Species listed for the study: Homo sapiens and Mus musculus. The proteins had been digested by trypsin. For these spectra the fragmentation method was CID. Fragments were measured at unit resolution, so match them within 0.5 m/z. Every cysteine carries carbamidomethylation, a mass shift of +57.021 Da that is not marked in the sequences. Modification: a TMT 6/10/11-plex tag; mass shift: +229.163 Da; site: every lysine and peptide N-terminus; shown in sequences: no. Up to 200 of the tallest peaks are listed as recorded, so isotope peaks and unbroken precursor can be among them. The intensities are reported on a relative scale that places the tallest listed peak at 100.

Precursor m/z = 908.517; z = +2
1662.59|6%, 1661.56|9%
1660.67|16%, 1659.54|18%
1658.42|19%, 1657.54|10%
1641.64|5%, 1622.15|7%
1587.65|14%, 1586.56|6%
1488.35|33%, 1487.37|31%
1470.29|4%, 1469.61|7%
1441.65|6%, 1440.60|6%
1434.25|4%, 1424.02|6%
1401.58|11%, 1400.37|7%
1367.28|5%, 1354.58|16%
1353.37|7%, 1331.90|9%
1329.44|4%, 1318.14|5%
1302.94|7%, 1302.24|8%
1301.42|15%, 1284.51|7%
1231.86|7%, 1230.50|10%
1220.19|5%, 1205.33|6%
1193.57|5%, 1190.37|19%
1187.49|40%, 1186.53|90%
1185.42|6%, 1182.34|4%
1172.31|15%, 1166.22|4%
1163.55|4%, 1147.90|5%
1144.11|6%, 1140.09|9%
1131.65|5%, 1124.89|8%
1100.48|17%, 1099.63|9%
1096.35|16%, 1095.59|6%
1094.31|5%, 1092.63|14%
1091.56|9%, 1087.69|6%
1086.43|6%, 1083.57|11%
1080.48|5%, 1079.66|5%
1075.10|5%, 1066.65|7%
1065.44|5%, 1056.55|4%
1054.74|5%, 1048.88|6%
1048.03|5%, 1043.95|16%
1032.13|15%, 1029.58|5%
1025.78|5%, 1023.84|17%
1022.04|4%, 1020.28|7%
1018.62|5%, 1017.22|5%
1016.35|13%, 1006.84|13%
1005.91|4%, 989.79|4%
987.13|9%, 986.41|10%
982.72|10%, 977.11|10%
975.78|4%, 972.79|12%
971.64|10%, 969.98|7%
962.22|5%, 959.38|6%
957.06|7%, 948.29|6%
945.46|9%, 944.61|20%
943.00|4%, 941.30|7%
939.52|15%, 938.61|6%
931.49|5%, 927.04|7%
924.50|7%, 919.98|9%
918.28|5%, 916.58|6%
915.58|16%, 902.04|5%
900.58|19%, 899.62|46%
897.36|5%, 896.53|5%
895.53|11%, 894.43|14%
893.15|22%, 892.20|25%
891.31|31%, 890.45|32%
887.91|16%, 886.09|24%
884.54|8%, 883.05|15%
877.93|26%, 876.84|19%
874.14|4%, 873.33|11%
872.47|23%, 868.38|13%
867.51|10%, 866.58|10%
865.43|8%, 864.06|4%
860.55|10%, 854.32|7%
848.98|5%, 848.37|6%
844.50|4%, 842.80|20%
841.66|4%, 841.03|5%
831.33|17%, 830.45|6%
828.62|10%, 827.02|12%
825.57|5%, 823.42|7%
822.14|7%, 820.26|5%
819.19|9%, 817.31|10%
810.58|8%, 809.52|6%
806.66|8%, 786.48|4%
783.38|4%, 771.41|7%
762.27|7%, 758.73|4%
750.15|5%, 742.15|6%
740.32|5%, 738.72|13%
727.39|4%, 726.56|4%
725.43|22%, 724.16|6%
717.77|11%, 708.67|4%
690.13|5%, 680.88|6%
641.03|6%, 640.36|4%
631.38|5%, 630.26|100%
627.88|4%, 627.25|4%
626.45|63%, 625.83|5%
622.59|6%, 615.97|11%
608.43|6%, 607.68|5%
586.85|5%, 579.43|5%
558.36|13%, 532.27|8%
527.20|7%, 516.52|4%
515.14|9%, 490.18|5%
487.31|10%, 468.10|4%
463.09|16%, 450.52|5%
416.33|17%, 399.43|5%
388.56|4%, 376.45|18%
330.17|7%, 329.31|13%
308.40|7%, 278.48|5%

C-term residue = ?
K, lysine.

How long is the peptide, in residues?
Residue count: 12.

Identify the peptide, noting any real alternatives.
1. VSVDSNLFVYSK - 0.99

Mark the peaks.
b1 (329.31) | y1 (376.45) | b2 (416.33) | y2 (463.09) | a3 (487.31) | b3 (515.14) | y3 (626.45) | b4 (630.26) | b4 M+1 (631.38) | y4 (725.43) | y4 M+1 (726.56) | b6 (831.33) | y5 (872.47) | y5 M+1 (873.33) | parent-18(2+) (899.62) | b7 (944.61) | b7 M+1 (945.46) | b8 (1091.56) | y7 (1099.63) | y8 (1186.53) | y8 M+1 (1187.49) | b11 (1440.60) | b11 M+1 (1441.65) | y11 (1487.37) | y11 M+1 (1488.35)

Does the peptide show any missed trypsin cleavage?
Missed sites: 0.

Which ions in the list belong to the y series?
y1, y2, y3, y4, y5, y7, y8 and y11.